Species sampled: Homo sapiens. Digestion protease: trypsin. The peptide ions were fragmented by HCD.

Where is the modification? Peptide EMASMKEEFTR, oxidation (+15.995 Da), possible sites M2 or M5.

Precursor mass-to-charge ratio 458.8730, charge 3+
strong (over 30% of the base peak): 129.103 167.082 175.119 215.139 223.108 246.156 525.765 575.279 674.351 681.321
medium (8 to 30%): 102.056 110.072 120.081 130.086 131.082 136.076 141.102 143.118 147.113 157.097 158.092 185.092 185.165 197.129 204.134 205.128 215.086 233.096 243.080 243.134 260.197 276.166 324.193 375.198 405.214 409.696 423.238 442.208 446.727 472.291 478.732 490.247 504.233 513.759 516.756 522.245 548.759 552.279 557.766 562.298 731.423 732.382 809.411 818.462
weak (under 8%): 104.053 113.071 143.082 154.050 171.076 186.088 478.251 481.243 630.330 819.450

M5 carries the modification: EMASM[Oxidation]KEEFTR. Fits M5, not M2: y7++ at 478.732, y8++ at 522.245 and y9++ at 557.766.

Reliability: 99%
Interpreted peaks: a1 102.056, imm. M 104.053, imm. F 120.081, y1-NH3 158.092, y1 175.119, a2 233.096, b2-H2O 243.080, y2 276.166, y6++ 405.214, y3 423.238, y7-CH4SO++ 446.727, y7++ 478.732, y8-CH4SO++ 490.247, y8++ 522.245, y9-CH4SO++ 525.765, y9-H2O++ 548.759, y4 552.279, y9++ 557.766, y5 681.321, y6 809.411